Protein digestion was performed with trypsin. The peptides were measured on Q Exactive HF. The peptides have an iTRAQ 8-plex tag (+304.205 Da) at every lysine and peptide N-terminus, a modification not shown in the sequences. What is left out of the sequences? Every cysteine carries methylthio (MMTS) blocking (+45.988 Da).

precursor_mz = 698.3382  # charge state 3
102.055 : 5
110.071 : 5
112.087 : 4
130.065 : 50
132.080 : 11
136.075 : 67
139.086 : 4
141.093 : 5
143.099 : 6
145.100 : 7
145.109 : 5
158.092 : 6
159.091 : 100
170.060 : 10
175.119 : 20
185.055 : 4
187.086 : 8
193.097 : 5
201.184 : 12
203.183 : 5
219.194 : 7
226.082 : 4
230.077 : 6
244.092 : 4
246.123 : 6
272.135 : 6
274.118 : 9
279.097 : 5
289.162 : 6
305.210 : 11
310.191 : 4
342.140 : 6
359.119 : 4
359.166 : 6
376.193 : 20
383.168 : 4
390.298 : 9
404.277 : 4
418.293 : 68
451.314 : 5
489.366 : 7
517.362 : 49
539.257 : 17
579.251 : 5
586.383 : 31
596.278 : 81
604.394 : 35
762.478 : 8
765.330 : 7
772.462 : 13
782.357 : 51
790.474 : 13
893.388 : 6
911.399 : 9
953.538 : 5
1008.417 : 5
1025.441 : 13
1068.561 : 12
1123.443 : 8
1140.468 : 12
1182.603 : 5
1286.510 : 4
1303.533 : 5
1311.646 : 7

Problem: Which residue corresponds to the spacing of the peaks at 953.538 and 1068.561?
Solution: A gap of 115.023 fits aspartate (D), residue mass 115.027.

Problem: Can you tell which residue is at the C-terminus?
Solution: That is arginine (R).

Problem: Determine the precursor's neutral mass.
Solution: The m/z less the proton mass (1.00728), all multiplied by 3, is 2091.993 Da.

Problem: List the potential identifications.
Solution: LVSWYDNEWGYSNR [99%]

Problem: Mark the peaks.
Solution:
| m/z | ion |
|---|---|
| 175.119 | y1 +R |
| 289.162 | y2 +N |
| 376.193 | y3 +S |
| 539.257 | y4 +Y |
| 596.278 | y5 +G |
| 782.357 | y6 +W |
| 911.399 | y7 +E |
| 1025.441 | y8 +N |
| 1140.468 | y9 +D |
| 1303.533 | y10 +Y |
| 418.293 | b1 +L |
| 517.362 | b2 +V |
| 604.394 | b3 +S |
| 790.474 | b4 +W |
| 953.538 | b5 +Y |
| 1068.561 | b6 +D |
| 1182.603 | b7 +N |
| 1311.646 | b8 +E |
| 158.092 | y1-NH3 |
| 272.135 | y2-NH3 |
| 359.166 | y3-NH3 |
| 579.251 | y5-NH3 |
| 765.330 | y6-NH3 |
| 383.168 | y6-NH3²⁺ |
| 893.388 | y7-H2O |
| 1008.417 | y8-NH3 |
| 1123.443 | y9-NH3 |
| 1286.510 | y10-NH3 |
| 586.383 | b3-H2O |
| 772.462 | b4-H2O |
| 390.298 | a1 |
| 489.366 | a2 |
| 762.478 | a4 |
| 226.082 | internal NE-H2O |
| 230.077 | internal DN |
| 244.092 | internal NE |
| 246.123 | internal SW-CO |
| 274.118 | internal SW |
| 279.097 | internal YD |
| 359.119 | internal DNE |
| 102.055 | E immonium |
| 112.087 | R-NH3 immonium |
| 136.075 | Y immonium |
| 159.091 | W immonium |
| 305.210 | cleaved tag |

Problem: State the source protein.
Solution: Glyceraldehyde 3-phosphate dehydrogenase NAD(P) binding domain-containing protein (CFC21_111145, A0A9R1MPC7), residues 407 to 420 (shared; other genes: 10).